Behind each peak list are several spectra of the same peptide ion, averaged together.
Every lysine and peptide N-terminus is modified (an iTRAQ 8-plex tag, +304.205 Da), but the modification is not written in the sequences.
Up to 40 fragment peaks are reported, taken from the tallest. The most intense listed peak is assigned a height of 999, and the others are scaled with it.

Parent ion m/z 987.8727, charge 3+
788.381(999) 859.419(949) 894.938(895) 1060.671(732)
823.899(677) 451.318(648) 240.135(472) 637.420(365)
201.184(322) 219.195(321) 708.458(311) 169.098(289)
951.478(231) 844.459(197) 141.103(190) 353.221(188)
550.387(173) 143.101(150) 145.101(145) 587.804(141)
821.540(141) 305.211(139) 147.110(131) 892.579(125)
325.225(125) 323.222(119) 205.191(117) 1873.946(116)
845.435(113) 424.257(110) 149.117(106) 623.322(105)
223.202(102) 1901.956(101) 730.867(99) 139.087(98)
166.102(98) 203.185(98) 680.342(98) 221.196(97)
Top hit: GGGRPDMAQAGGTDAAALPAALASVK [0.99]
Modifications: only the fixed ones
Formula: C112[13C]14H213N37[15N]2O40S
Monoisotopic mass: 2960.5963 Da
Share of listed intensity explained: 80%
Bond coverage: 16 of 25
Protein's organism: Escherichia coli
Fragment matches:
141.103 internal PA-CO
169.098 internal PA
240.135 internal PAA
305.211 whole tag
353.221 internal AALP
424.257 internal PAALA
451.318 y1+
550.387 y2+
587.804 b9++
623.322 b10++
637.420 y3+
680.342 b12++
708.458 y4+
730.867 b13++
788.381 b14++
821.540 y5+
823.899 b15++
844.459 b6+
859.419 b16++
892.579 y6+
894.938 b17++
951.478 b18++
1060.671 y8+
1873.946 a18+
1901.956 b18+

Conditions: Material from Escherichia coli was analysed. Fragmentation | HCD.